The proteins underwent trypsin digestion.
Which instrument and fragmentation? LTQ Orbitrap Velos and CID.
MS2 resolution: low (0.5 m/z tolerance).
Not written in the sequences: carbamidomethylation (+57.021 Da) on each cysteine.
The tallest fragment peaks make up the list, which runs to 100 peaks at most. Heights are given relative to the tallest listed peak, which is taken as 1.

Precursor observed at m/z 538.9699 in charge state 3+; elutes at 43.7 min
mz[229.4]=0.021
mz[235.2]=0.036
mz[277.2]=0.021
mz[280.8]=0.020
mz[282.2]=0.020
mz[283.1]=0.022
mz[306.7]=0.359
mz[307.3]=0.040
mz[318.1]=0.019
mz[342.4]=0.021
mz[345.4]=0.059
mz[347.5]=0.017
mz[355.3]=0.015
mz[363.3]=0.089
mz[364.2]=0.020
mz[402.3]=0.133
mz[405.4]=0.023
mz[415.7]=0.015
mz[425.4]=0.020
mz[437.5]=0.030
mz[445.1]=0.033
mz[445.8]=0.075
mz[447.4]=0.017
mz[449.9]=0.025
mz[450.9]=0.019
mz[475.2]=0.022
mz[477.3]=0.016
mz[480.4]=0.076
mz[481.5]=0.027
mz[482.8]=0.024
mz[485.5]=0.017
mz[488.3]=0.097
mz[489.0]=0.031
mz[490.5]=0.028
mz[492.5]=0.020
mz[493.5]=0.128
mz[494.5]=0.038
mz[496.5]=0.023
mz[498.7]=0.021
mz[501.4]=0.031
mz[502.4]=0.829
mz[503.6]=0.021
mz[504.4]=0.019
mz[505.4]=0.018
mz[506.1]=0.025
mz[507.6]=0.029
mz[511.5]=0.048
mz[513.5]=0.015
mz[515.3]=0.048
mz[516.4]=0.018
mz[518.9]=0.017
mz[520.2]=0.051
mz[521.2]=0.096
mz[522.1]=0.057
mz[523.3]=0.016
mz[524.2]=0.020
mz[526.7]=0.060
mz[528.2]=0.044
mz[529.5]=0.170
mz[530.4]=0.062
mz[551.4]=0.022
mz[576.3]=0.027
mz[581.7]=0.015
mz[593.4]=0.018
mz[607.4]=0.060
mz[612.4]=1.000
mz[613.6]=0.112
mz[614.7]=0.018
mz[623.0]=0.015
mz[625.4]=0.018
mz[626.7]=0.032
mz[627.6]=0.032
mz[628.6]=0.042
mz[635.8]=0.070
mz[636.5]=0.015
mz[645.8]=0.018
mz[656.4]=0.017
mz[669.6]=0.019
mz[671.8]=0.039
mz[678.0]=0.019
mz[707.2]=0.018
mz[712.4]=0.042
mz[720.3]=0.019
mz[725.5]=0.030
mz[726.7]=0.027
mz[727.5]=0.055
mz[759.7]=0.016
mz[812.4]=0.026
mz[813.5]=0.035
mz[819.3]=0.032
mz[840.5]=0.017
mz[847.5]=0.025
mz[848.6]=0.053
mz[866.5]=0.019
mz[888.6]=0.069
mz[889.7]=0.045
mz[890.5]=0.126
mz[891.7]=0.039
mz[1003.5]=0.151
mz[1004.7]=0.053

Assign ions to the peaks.
| m/z | ion |
|---|---|
| 402.3 | y4 |
| 515.3 | y5 +I |
| 612.4 | y6 +P |
| 306.7 | y6^2 |
| 725.5 | y7 +L |
| 363.3 | y7^2 |
| 888.6 | y8 +Y |
| 727.5 | b6 |
| 890.5 | b7 +Y |
| 1003.5 | b8 +L |
| 502.4 | b8^2 |
| 493.5 | b8-H2O^2 |
| 516.4 | y5 M+1 |
| 613.6 | y6 M+1 |
| 889.7 | y8 M+1 |

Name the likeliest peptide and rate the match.
* IRDQDVYLPIGGLR, 99%

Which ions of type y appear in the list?
y4, y5, y6, y7 and y8.

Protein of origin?
Enolase (BN1708_008548, A0A0G4N5K5), residues 1290 to 1303; number of other genes with the same peptide: 4.